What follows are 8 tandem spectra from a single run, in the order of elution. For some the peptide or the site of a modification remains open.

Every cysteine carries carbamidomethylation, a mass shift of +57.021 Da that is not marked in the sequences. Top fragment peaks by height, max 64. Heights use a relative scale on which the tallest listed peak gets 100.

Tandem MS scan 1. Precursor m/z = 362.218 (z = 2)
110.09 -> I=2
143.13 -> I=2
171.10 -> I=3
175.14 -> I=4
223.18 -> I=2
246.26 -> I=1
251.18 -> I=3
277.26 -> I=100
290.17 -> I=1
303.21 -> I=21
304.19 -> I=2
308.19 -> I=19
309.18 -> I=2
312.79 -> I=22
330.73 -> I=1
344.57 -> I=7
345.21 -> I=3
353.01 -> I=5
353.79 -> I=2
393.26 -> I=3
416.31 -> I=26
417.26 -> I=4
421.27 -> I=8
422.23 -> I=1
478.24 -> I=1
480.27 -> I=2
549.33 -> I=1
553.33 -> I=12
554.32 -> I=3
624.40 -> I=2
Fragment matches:
m/z 175.14: y1 +R
m/z 303.21: y3 +GA
m/z 416.31: y4 +I
m/z 553.33: y5 +H
m/z 277.26: y5(2+)
m/z 312.79: y6(2+) +A
m/z 171.10: b2 +VA
m/z 308.19: b3 +H
m/z 421.27: b4 +I
m/z 549.33: b6 +GA
m/z 290.17: b3-H2O
m/z 143.13: a2
m/z 393.26: a4
m/z 110.09: imm H
m/z 417.26: y4 iso1
m/z 422.23: b4 iso1
m/z 554.32: y5 iso1
Suggested sequence: VAHIGAR, probability 0.95
Elemental formula: C31H54N12O8 | Explained intensity: 88% | Cleavages seen: 5 of 6 | Protein match: ESX-5 secretion system protein EccC5 (eccC5, P9WNA5) | Position in protein: 427-433

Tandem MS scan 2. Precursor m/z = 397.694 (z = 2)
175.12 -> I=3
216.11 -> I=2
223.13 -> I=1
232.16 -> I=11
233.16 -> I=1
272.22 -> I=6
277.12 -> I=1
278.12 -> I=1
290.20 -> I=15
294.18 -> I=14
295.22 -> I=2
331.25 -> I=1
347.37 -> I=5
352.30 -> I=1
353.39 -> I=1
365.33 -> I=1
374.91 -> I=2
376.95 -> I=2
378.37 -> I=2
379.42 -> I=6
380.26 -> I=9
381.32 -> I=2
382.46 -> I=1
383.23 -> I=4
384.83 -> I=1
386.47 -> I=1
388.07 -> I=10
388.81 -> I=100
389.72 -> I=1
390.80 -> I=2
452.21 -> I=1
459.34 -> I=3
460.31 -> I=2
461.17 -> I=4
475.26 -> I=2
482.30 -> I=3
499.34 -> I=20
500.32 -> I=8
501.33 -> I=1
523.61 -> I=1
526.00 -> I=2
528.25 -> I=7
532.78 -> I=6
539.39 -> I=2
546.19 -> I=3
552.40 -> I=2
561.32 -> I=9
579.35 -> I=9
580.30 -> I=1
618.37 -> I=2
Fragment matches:
m/z 175.12: y1 +R
m/z 232.16: y2 +G
m/z 482.30: y4 +SY
m/z 579.35: y5 +P
m/z 290.20: y5(2+)
m/z 216.11: b2 +QS
m/z 561.32: y5-H2O
m/z 383.23: b4-NH3
m/z 546.19: b5-NH3
m/z 388.81: precursor-H2O(2+)
m/z 580.30: y5 iso1
Suggested sequence: QSPSYGR, probability 0.50

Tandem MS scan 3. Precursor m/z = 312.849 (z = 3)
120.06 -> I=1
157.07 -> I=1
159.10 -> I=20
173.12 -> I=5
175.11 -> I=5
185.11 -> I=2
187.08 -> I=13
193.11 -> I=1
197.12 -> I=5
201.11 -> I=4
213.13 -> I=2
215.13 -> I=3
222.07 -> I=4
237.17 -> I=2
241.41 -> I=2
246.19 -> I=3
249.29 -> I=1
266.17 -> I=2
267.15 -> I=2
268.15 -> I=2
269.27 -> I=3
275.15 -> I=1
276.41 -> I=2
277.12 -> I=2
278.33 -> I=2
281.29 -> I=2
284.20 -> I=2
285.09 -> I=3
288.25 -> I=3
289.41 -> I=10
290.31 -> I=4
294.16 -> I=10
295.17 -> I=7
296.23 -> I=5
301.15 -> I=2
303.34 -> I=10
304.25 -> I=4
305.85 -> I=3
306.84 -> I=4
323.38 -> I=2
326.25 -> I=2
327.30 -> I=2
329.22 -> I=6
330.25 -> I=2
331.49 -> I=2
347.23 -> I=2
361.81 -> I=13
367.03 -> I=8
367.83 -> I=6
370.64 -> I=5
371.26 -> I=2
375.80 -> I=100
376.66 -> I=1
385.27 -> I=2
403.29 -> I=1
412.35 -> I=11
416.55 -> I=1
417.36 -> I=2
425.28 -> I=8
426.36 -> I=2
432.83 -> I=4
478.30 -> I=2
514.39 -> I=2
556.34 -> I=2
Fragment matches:
m/z 175.11: y1 +R
m/z 288.25: y2 +I
m/z 375.80: y6(2+)
m/z 425.28: y7(2+) +V
m/z 187.08: b2 +SV
m/z 159.10: a2
Suggested sequence: SVVHEPIR, probability 0.95
Elemental formula: C41H69N13O12 | Explained intensity: 43% | Cleavages seen: 4 of 7 | Protein match: Probable peptidoglycan biosynthesis protein MviN (mviN, P9WJK3) | Position in protein: 592-599

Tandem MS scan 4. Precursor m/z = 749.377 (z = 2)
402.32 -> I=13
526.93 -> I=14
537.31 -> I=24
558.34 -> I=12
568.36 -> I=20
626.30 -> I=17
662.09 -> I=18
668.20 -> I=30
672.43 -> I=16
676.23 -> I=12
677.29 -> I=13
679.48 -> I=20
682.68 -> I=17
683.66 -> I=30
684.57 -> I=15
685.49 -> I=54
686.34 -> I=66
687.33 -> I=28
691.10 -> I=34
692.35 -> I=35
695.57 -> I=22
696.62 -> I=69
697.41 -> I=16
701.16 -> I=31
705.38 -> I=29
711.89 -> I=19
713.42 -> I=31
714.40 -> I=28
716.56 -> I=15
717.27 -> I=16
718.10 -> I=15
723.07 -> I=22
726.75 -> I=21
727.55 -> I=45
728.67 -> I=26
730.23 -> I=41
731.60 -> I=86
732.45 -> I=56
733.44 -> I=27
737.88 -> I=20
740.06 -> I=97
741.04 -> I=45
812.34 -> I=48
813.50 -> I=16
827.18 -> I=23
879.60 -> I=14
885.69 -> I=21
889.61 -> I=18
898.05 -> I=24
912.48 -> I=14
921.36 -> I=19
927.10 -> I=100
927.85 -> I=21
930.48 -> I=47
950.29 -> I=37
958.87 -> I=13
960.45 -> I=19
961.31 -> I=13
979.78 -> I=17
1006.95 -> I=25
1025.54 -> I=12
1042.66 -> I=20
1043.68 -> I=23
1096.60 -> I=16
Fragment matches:
m/z 402.32: y4
m/z 558.34: y5 +R
m/z 686.34: y6 +Q
m/z 930.48: y8 +ED
m/z 1043.68: y9 +I
m/z 672.43: y11(2+) +YH
m/z 701.16: y12(2+) +G
m/z 568.36: b5
m/z 812.34: b7 +ED
m/z 1096.60: b9 +QR
m/z 1025.54: y9-H2O
m/z 912.48: y8-H2O or a8
m/z 740.06: precursor-H2O(2+)
m/z 687.33: y6 iso1
m/z 813.50: b7 iso1
Suggested sequence: PGYHIEDQRPGTK, probability 0.98
Elemental formula: C65H100N20O21 | Explained intensity: 25% | Cleavages seen: 7 of 12 | Protein match: Putative isocitrate lyase subunit A (aceAa, O07718) | Position in protein: 201-213

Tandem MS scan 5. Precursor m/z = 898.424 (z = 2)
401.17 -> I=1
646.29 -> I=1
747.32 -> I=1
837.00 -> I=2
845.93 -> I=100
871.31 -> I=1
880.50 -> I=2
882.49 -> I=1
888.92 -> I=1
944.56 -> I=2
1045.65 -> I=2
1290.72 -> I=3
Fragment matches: -
Suggested sequence: no peptide assigned

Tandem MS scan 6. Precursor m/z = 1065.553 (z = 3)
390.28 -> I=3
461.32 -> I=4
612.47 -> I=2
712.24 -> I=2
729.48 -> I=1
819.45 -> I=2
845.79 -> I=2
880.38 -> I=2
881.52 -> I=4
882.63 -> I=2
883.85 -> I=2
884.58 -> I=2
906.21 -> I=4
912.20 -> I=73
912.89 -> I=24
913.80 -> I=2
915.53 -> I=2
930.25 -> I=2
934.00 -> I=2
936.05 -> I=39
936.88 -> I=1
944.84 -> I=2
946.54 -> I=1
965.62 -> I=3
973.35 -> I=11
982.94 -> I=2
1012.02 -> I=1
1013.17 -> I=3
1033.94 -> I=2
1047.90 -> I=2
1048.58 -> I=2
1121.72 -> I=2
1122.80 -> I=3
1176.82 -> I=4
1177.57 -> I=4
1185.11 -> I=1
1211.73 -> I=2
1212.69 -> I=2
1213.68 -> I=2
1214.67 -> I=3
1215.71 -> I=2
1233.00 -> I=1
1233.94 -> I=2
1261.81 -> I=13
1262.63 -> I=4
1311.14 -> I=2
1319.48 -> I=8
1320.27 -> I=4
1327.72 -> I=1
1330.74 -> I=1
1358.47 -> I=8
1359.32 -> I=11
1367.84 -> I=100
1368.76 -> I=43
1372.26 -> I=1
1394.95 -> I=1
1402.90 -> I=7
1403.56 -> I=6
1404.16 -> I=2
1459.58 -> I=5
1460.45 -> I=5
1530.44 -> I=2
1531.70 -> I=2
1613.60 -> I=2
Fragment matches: -
Suggested sequence: unknown

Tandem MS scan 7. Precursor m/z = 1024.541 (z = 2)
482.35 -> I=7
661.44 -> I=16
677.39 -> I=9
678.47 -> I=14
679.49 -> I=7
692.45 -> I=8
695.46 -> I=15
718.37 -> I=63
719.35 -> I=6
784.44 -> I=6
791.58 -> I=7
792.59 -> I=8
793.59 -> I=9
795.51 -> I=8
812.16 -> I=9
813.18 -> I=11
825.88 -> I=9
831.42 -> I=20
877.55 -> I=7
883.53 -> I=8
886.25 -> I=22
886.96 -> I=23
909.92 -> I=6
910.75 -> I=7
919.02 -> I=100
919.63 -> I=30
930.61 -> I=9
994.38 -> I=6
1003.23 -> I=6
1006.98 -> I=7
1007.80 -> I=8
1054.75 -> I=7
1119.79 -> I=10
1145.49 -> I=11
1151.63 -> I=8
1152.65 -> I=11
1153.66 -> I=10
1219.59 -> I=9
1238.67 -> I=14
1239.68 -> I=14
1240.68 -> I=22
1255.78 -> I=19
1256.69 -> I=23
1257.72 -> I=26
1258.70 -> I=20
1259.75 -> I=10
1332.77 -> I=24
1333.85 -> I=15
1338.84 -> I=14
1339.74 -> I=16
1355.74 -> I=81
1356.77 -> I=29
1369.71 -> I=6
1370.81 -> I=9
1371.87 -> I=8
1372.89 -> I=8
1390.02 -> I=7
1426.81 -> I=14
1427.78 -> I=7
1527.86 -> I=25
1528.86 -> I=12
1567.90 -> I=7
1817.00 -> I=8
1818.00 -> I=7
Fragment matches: -
Suggested sequence: no peptide assigned

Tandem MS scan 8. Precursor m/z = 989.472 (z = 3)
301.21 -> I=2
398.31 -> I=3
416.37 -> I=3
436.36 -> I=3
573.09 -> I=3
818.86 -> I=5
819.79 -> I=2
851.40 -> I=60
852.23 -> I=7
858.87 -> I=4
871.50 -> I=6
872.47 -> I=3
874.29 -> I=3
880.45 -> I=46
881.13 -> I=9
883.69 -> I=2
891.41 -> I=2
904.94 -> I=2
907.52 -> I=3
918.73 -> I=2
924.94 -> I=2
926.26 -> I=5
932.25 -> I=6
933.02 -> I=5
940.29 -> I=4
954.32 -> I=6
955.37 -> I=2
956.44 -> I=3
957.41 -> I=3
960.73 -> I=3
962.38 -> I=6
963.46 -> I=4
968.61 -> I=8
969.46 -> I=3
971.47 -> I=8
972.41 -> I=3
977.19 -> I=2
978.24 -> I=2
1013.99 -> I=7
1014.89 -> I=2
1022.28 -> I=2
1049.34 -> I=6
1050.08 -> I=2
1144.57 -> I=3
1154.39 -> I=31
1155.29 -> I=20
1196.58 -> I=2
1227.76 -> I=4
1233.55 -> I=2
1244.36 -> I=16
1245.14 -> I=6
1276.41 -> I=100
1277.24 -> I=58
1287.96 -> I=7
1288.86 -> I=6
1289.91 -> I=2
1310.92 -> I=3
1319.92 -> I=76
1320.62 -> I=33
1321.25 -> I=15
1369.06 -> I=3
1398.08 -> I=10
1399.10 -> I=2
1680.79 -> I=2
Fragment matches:
m/z 871.50: y8
m/z 1144.57: y11 +TGD
m/z 1154.39: y21(2+)
m/z 1227.76: y22(2+) +M(ox)
m/z 1276.41: y23(2+) +P
m/z 851.40: y23(3+)
m/z 1319.92: y24(2+) +S
m/z 880.45: y24(3+)
m/z 1369.06: y25(2+) +V
m/z 1398.08: y26(2+) +G
m/z 416.37: b5
m/z 968.61: y9-H2O
m/z 872.47: y8 iso1
Suggested sequence: TAGVSPM(ox)PLAFVEYDLDTGDPLRDASGR, probability 0.90
Elemental formula: C128H200N34O45S | Explained intensity: 53% | Cleavages seen: 8 of 27 | Protein match: Medium/long-chain-fatty-acid--CoA ligase FadD6 (fadD6, O05307) | Position in protein: 364-391

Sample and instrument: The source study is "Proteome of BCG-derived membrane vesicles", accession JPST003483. Biological source: Mycobacterium tuberculosis variant bovis BCG. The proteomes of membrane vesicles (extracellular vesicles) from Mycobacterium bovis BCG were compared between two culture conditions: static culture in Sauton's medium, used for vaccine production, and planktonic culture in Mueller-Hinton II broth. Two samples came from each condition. Peptides were produced with trypsin as the protease. Instrument = LTQ Orbitrap Velos Pro. Expect fragment mass errors of up to 0.5 m/z.